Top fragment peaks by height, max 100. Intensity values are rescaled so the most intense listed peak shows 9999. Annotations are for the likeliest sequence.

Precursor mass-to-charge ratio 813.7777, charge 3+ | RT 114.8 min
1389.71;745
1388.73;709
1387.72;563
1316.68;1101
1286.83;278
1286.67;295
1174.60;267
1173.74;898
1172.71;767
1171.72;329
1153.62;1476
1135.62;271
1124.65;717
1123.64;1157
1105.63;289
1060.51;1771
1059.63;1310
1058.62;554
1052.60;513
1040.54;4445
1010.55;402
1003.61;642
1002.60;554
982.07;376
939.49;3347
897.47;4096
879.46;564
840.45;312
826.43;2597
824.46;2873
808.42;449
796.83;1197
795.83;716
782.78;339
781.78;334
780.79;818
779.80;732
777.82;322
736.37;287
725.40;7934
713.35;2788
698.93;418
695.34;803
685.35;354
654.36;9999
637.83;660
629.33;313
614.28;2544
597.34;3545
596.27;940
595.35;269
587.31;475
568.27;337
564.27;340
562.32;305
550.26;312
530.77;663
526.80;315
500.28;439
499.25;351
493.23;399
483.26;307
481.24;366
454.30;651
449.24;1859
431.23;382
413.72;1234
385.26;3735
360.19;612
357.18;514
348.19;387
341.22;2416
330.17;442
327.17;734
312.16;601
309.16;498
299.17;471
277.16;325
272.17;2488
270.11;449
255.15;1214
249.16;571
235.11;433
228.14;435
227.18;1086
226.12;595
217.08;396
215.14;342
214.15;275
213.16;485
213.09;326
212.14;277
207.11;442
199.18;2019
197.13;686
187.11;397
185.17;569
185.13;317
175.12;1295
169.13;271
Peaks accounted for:
* 175.12 = y1 +R
* 272.17 = y2 +P
* 385.26 = y3 +L
* 500.28 = y4 +D
* 597.34 = y5 +P
* 299.17 = y5^2
* 654.36 = y6 +G
* 725.40 = y7 +A
* 824.46 = y8 +V
* 939.49 = y9 +D
* 1040.54 = y10 +T
* 1153.62 = y11 +L
* 1316.68 = y12 +Y
* 1387.72 = y13 +A
* 227.18 = b2 +LL
* 840.45 = b9
* 1052.60 = b11 +VI
* 1123.64 = b12 +A
* 255.15 = y2-NH3
* 483.26 = y4-NH3
* 1135.62 = y11-H2O
* 1105.63 = b12-H2O
* 199.18 = a2
* 185.13 = IA internal
* 185.17 = VI-CO internal
* 197.13 = LT-H2O internal
* 207.11 = AY-CO internal
* 213.09 = PD internal
* 213.16 = VI internal
* 215.14 = LT internal
* 217.08 = TD internal
* 226.12 = PGA internal
* 228.14 = VAG internal
* 235.11 = AY internal
* 249.16 = YL-CO internal
* 270.11 = GPD internal
* 277.16 = YL internal
* 312.16 = LTD-H2O internal
* 327.17 = PGAT internal
* 330.17 = LTD internal
* 348.19 = IAY internal
* 449.24 = AYLT internal
* 493.23 = YLTD internal
* 499.25 = PGATTA internal
* 1388.73 = y13 isotope
Interpretation: LLPGATTADVIAYLTDVAGPDLPR (0.99)
Chemical formula: C110H179N27O35; Monoisotopic mass: 2438.3057 Da; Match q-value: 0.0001; Source protein: Peptidase M20 dimerisation domain-containing protein (CHLRE_06g271700v5, A0A2K3DNF2); Protein positions: 394-417; Taxon: Chlamydomonas reinhardtii; Stretches of unproven order: P3-D9, V10-I11

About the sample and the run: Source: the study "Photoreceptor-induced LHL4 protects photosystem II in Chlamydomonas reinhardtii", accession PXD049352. The sample comes from Chlamydomonas reinhardtii. Digestion was done with trypsin. Spectra were acquired on Orbitrap Exploris 480.